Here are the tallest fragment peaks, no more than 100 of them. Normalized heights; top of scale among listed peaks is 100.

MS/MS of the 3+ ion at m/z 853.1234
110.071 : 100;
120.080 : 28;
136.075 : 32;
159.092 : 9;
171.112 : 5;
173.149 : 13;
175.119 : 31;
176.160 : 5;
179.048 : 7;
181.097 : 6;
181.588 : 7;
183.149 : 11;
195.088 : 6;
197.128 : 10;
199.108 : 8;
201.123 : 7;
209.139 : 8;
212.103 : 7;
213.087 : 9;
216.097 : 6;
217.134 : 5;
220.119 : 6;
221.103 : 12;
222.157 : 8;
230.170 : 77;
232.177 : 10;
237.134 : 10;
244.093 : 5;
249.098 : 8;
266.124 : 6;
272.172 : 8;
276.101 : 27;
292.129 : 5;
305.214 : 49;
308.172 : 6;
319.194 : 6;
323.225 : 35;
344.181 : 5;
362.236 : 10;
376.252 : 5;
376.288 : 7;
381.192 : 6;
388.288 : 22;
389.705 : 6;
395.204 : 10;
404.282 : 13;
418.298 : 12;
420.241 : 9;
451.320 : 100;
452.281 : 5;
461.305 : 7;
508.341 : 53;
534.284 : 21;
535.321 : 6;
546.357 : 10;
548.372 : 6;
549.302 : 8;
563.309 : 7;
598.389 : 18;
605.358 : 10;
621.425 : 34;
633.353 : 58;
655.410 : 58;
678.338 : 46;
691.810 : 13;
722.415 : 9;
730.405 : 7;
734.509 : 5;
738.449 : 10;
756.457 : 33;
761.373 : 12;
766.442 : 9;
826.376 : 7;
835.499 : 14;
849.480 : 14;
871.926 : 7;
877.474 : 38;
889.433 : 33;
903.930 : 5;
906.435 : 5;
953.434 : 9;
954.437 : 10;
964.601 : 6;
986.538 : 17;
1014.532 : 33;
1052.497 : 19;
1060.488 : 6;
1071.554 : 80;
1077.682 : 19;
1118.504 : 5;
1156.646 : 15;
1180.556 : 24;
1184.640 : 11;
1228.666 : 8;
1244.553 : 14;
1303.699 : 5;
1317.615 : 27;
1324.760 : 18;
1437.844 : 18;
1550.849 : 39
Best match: [+304.2071]-GSNDM[+15.9949]QYQHVIETLIGK[+304.2071], 0.99
Modifications: a TMTpro tag on the N-terminus, oxidation on M5 and a TMTpro tag on K17
Formula: C99[13C]14H183N25[15N]4O35S
Share of listed intensity explained: 35%
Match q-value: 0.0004
From protein: T-complex protein 1 subunit epsilon (Cct5, P80316)
Protein positions: 497-513
Neutral mass: 2556.348 Da
Identified fragments:
451.32,y1
508.34,y2
621.43,y3
734.51,y4
964.60,y6
1077.68,y7
362.24,b1
563.31,b3
678.34,b4
953.43,b6
1244.55,b8
761.37,b5-CH4SO
889.43,b6-CH4SO
1052.50,b7-CH4SO
1180.56,b8-CH4SO
1317.62,b9-CH4SO
535.32,a3
344.18,IET internal
110.07,imm. H
136.08,imm. Y
305.21,cleaved tag
954.44,b6 13C

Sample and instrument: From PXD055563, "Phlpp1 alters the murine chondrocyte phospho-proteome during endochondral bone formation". The sample is from Mus musculus. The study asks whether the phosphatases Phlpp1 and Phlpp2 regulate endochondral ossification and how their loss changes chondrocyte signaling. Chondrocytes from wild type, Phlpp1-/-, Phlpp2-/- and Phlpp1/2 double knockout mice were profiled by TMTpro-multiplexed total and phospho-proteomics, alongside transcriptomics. Sample details: material: chondrocytes; extract: total protein (unenriched); fraction: 08. The enzyme used for digestion was trypsin. The data come from Orbitrap Fusion Lumos.